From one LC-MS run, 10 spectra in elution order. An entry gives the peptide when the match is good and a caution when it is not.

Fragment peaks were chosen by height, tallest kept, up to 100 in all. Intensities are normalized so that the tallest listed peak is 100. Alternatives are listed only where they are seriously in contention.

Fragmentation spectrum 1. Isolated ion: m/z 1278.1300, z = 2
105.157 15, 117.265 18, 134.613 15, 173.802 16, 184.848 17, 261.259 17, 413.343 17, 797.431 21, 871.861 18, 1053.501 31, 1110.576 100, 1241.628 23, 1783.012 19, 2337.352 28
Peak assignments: 1053.501 y10 | 1110.576 b12 | 1241.628 b13
ID: GRIVTVGSPAGDMPYPC[Carbamidomethyl]LGAYGTSK picked at isotope +1
Estimated confidence: tentative, 60%

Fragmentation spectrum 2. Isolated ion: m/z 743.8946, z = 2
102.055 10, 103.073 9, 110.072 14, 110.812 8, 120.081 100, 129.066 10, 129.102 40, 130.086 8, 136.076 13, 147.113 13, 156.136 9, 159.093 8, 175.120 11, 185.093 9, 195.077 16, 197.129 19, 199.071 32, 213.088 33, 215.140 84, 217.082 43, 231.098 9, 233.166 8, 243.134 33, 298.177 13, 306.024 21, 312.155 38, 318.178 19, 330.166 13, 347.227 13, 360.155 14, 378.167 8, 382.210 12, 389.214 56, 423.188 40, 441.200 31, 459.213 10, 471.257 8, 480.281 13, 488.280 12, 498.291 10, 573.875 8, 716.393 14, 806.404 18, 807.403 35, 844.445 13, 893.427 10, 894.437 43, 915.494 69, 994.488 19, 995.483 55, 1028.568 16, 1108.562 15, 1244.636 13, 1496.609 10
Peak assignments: 147.113 y1 | 318.178 y3 | 389.214 y4 | 488.280 y5 | 716.393 y7 | 844.445 y8 | 915.494 y9 | 1028.568 y10 | 1244.636 y12 | 243.134 b2 | 330.166 b3 | 459.213 b4 | 129.102 y1-H2O | 130.086 y1-NH3 | 471.257 y5-NH3 | 312.155 b3-H2O | 441.200 b4-H2O | 102.055 a1 | 215.140 a2
ID: ELSEIAQS[Formyl]IVANGK
Estimated confidence: fairly confident, 90%
Calculated mass: 1485.7675 Da
Intensity explained: 42%
Protein match: Fructose-bisphosphate aldolase B (ALDOB, P05062)
Taxon: Homo sapiens

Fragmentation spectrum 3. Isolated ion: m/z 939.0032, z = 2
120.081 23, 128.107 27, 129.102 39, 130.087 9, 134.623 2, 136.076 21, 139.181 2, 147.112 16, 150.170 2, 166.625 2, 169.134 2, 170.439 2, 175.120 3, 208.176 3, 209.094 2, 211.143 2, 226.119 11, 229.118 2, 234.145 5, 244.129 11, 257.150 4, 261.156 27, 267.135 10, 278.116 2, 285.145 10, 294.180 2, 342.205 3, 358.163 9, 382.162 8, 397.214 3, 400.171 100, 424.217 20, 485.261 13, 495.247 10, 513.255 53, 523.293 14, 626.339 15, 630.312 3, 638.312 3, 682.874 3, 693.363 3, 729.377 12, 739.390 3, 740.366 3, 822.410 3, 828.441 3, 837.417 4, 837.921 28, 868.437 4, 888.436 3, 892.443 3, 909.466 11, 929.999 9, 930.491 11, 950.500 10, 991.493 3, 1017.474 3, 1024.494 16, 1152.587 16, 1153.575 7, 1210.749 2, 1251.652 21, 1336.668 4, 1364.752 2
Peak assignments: 147.112 y1 | 261.156 y2 | 424.217 y3 | 523.293 y4 | 638.312 y5 | 909.466 y8 | 1024.494 y9 | 1152.587 y10 | 1251.652 y11 | 1364.752 y12 | 682.874 y12++ | 285.145 b2 | 400.171 b3 | 513.255 b4 | 626.339 b5 | 129.102 y1-H2O | 130.087 y1-NH3 | 244.129 y2-NH3 | 892.443 y8-NH3 | 267.135 b2-H2O | 382.162 b3-H2O | 495.247 b4-H2O | 128.107 a1 | 257.150 a2 | 485.261 a4 | 929.999 p-H2O++ | 930.491 p-NH3++ | 229.118 DL internal | 342.205 DLI internal | 358.163 EDL internal | 136.076 imm. Y
ID: [Acetyl]-LEDLIVKDGLTDVYNK
Estimated confidence: fairly confident, 90%
Calculated mass: 1875.9830 Da
Intensity explained: 75%
Protein match: Acetyl-CoA acetyltransferase, mitochondrial (ACAT1, P24752)
Taxon: Homo sapiens

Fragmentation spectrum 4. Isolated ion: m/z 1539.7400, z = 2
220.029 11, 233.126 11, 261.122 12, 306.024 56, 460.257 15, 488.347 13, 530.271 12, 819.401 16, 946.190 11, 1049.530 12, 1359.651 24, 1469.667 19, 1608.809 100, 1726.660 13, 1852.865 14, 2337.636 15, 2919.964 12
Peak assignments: 1049.530 y9 | 1608.809 y14 | 1852.865 y16 | 1359.651 y24++ | 819.401 b7 | 1469.667 b13 | 233.126 PY-CO internal | 261.122 PY internal
ID: IMDPYKASYGVEDPEYAVTQLAQTTMR picked at isotope +1
Estimated confidence: tentative, 60%

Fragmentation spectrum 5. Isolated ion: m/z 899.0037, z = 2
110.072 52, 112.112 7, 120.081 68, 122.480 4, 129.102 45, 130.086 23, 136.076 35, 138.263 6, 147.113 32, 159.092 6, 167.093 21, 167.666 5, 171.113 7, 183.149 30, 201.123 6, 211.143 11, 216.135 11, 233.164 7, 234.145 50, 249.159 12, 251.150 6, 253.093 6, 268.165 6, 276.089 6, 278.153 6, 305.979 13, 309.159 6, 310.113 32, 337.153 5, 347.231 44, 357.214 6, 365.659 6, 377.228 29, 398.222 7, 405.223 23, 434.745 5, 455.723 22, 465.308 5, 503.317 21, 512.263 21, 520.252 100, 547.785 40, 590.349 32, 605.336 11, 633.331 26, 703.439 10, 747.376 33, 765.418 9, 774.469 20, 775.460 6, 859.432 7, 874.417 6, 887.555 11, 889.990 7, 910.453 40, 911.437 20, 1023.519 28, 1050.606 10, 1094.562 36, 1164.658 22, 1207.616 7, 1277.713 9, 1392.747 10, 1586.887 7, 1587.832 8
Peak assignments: 147.113 y1 | 234.145 y2 | 347.231 y3 | 503.317 y5 | 590.349 y6 | 703.439 y7 | 774.469 y8 | 887.555 y9 | 1050.606 y10 | 1164.658 y11 | 1392.747 y13 | 765.418 y14++ | 211.143 b2 | 268.165 b3 | 405.223 b4 | 520.252 b5 | 633.331 b6 | 747.376 b7 | 910.453 b8 | 455.723 b8++ | 1023.519 b9 | 512.263 b9++ | 1094.562 b10 | 547.785 b10++ | 129.102 y1-H2O | 130.086 y1-NH3 | 216.135 y2-H2O | 112.112 a1 | 183.149 a2 | 377.228 a4 | 605.336 a6 | 889.990 p-H2O++ | 201.123 LS internal | 253.093 HD internal | 310.113 GHD internal | 357.214 LSGV internal | 110.072 imm. H | 136.076 imm. Y
ID: [Delta:H(2)C(2)]-LAGHDINYLALSGVLSK
Estimated confidence: fairly confident, 85%
Calculated mass: 1795.9832 Da
Intensity explained: 78%
Protein match: Alpha-methylacyl-CoA racemase (AMACR, Q9UHK6)
Taxon: Homo sapiens

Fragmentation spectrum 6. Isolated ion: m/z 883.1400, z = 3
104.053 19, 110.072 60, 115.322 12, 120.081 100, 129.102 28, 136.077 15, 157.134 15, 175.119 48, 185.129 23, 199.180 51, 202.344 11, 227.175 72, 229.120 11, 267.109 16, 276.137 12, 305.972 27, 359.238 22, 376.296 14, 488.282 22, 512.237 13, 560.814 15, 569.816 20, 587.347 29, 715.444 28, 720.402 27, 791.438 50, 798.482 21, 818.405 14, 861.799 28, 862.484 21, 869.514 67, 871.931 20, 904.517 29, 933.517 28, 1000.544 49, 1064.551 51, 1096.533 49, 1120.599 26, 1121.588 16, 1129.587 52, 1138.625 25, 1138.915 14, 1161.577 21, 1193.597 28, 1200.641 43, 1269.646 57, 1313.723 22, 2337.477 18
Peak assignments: 175.119 y1 | 359.238 y3 | 488.282 y4 | 587.347 y5 | 715.444 y6 | 862.484 y7 | 933.517 y8 | 1064.551 y9 | 1193.597 y10 | 871.931 y15++ | 227.175 b2 | 720.402 b6 | 791.438 b7 | 904.517 b8 | 1138.625 b10 | 569.816 b10++ | 798.482 y7-CH4SO | 869.514 y8-CH4SO | 1200.641 y11-CH4SO | 1313.723 y12-CH4SO | 1120.599 b10-H2O | 1121.588 b10-NH3 | 560.814 b10-H2O++ | 199.180 a2 | 157.134 AI-CO internal | 185.129 AI internal | 229.120 VE internal | 267.109 EH internal | 276.137 M[Oxidation]K internal | 104.053 imm. M | 110.072 imm. H | 120.081 imm. F
ID: LLVEHQAISFMLAEMAM[Oxidation]KVELAR picked at isotope +1
Estimated confidence: confident, 99%
Calculated mass: 2645.3743 Da
Intensity explained: 71%
Protein match: Medium-chain specific acyl-CoA dehydrogenase, mitochondrial (ACADM, P11310)
Taxon: Homo sapiens

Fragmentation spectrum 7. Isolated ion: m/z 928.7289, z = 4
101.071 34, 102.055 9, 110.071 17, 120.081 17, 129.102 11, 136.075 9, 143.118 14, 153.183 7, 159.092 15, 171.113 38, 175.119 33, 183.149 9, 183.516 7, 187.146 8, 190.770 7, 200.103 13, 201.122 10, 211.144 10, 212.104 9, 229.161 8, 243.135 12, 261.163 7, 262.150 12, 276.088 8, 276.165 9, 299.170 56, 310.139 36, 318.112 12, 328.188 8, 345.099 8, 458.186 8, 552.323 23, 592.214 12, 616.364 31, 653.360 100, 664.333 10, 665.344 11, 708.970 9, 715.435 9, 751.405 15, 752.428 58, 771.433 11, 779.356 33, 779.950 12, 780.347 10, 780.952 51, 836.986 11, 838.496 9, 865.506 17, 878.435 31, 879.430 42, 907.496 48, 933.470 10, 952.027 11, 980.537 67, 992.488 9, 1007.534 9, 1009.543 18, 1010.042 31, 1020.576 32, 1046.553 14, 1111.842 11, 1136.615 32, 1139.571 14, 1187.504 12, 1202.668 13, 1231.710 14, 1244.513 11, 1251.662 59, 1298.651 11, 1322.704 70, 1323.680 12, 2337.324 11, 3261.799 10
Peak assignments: 175.119 y1 | 276.165 y2 | 552.323 y4 | 653.360 y5 | 752.428 y6 | 865.506 y7 | 980.537 y8 | 1136.615 y10 | 1251.662 y11 | 1322.704 y12 | 1010.042 y18++ | 171.113 b2 | 299.170 b3 | 878.435 b24+++ | 143.118 a2 | 200.103 AQ internal | 201.122 VT internal | 243.135 LE internal | 318.112 MAD internal | 328.188 DVL internal | 101.071 imm. Q | 102.055 imm. E | 136.075 imm. Y
ID: VAQYMADVLEDSKDKVQENLLAN[Deamidated]GVDLVTYITR
Estimated confidence: fairly confident, 90%
Calculated mass: 3710.8713 Da
Intensity explained: 50%
Protein match: V-type proton ATPase subunit C 1 (ATP6V1C1, P21283)
Taxon: Homo sapiens

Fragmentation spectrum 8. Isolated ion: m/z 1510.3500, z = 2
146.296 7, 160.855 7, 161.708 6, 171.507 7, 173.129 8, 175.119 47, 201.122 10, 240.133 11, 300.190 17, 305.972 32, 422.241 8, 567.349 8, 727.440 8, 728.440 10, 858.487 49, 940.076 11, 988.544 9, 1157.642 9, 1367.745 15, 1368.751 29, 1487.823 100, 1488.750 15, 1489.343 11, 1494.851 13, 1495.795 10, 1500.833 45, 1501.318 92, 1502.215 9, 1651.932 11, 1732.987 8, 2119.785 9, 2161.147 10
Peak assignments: 175.119 y1 | 727.440 y6 | 858.487 y7 | 1157.642 y10 | 1367.745 y12 | 201.122 b2 | 300.190 b3 | 1495.795 b14 | 1651.932 b15 | 1732.987 y15-NH3 | 988.544 y17-NH3++ | 567.349 b6-H2O | 173.129 a2 | 1500.833 p-H2O++ | 1501.318 p-NH3++ | 728.440 y6 M+1 | 1368.751 y12 M+1
ID: SLVITAGPWTN[Deamidated]QLLRPLGIEMPLQTLR picked at isotope +1
Estimated confidence: doubtful, 35%
Alternatives: SLVITAGPWTNQLLRPLGIEMPLQTLR picked at isotope +2, doubtful, 30%; SLVITAGPWTNQ[Deamidated]LLRPLGIEMPLQTLR picked at isotope +1, doubtful, 25%
Protein match: Peroxisomal sarcosine oxidase (PIPOX, Q9P0Z9)
Taxon: Homo sapiens

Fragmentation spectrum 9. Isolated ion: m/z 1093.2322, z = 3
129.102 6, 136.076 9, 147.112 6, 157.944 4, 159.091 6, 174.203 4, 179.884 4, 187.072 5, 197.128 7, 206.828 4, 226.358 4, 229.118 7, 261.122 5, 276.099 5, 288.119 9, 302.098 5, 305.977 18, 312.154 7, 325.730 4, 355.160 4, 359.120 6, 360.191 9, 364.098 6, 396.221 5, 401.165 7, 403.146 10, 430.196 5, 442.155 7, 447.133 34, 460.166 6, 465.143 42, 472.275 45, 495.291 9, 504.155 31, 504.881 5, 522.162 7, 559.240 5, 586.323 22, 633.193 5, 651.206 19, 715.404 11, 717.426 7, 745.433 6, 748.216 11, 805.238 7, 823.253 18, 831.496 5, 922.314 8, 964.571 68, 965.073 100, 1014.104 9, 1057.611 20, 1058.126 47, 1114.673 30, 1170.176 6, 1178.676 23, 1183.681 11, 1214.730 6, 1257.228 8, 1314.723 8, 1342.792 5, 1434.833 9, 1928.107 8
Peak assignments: 147.112 y1 | 472.275 y4 | 586.323 y5 | 717.426 y13++ | 1928.107 y19 | 964.571 y19++ | 1014.104 y20++ | 1057.611 y21++ | 1178.676 y23++ | 364.098 b3 | 465.143 b4 | 522.162 b5 | 651.206 b6 | 823.253 b8 | 922.314 b9 | 129.102 y1-H2O | 1170.176 y23-NH3++ | 447.133 b4-H2O | 504.155 b5-H2O | 633.193 b6-H2O | 748.216 b7-H2O | 805.238 b8-H2O | 187.072 GE internal | 197.128 VP internal | 229.118 VE internal | 288.119 TGE internal | 302.098 GED internal | 359.120 GEDG internal | 396.221 PVAGA internal | 401.165 EDGV internal | 403.146 TGED internal | 495.291 PVAGAV internal | 136.076 imm. Y | 965.073 y19++ M+1
ID: C[Pyro-carbamidomethyl]GYTGEDGVEISVPVAGAVHLATAILKNPEVK
Estimated confidence: tentative, 40%

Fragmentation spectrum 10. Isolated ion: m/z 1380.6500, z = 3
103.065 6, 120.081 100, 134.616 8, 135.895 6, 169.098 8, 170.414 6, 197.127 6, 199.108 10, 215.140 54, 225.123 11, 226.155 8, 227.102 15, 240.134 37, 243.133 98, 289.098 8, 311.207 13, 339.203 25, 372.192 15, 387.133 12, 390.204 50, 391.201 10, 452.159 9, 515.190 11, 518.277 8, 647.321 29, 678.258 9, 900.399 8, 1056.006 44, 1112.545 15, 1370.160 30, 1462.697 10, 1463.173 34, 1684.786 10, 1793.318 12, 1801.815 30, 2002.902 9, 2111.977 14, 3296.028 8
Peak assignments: 518.277 y4 | 647.321 y5 | 1684.786 y13 | 900.399 y14++ | 1056.006 y17++ | 1112.545 y18++ | 1370.160 y23++ | 1463.173 y24++ | 1801.815 y29++ | 243.133 b2 | 390.204 b3 | 1793.318 y29-NH3++ | 225.123 b2-H2O | 372.192 b3-H2O | 215.140 a2 | 199.108 PT internal | 227.102 PE internal | 289.098 C[Carbamidomethyl]Q internal | 387.133 PEC[Carbamidomethyl] internal | 452.159 C[Carbamidomethyl]QY internal | 515.190 PEC[Carbamidomethyl]Q internal | 120.081 imm. F
ID: ELFFPEC[Carbamidomethyl]QYWGSELQ[Deamidated]LPTLDFEDVLRYDEHAYK picked at isotope +1
Estimated confidence: fairly confident, 85%
Calculated mass: 4137.8983 Da
Intensity explained: 77%
Protein match: Gamma-butyrobetaine dioxygenase (BBOX1, O75936)
Taxon: Homo sapiens

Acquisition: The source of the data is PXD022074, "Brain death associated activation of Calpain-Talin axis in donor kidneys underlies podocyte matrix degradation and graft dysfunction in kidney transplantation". In terms of species, the sample is from Homo sapiens. The study asks whether proteolytic degradation of podocyte cytoskeletal proteins in kidneys donated after brain death relates to post-transplant graft dysfunction. Pooled donor kidney biopsies from suboptimal and good outcome groups were separated by SDS-PAGE, and gel lanes were cut into slices for protein topography and migration analysis (PROTOMAP). Each pool was run in two aliquot lanes. Biopsies homogenised in RIPA with inhibitors; pools of five per outcome separated by SDS-PAGE, lanes cut into horizontal slices, in-gel reduction, alkylation and trypsin digestion; nano-UHPLC-MS/MS on Q Exactive HF, label-free. Proteins were digested with trypsin. Acquisition was done on Q Exactive HF.